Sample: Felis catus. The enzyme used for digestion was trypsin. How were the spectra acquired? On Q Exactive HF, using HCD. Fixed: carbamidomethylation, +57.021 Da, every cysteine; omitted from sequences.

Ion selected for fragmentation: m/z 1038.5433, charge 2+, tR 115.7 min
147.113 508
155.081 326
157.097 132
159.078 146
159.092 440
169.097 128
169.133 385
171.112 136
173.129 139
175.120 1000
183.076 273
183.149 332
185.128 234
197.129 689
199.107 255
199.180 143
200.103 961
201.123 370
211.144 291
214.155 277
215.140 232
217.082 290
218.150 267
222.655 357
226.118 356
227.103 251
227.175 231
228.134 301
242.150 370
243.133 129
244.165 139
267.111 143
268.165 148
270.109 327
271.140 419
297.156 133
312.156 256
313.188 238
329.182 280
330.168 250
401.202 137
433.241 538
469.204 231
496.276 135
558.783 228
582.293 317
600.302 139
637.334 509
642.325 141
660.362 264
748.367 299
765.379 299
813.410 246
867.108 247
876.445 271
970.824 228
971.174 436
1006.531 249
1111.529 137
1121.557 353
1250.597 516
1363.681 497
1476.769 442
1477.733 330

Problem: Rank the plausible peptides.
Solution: AQASELLLEDLQQGFSQAK 99%

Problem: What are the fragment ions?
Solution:
m/z 147.113: y1
m/z 183.076: b2-NH3
m/z 200.103: b2
m/z 201.123: y2-NH3
m/z 218.150: y2
m/z 271.140: b3
m/z 312.156: internal SEL-H2O
m/z 329.182: y3-NH3
m/z 330.168: internal SEL
m/z 401.202: internal ASEL
m/z 433.241: y4
m/z 469.204: b5-H2O
m/z 582.293: b6-H2O
m/z 600.302: b6
m/z 637.334: y6
m/z 748.367: y7-NH3
m/z 1006.531: y9
m/z 1121.557: y10
m/z 1250.597: y11
m/z 1363.681: y12
m/z 1476.769: y13

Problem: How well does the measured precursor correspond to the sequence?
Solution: Theory gives m/z 1038.5340; the error is then +8.9 ppm.

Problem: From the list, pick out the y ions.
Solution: y1, y2, y4, y6, y9, y10, y11, y12 and y13.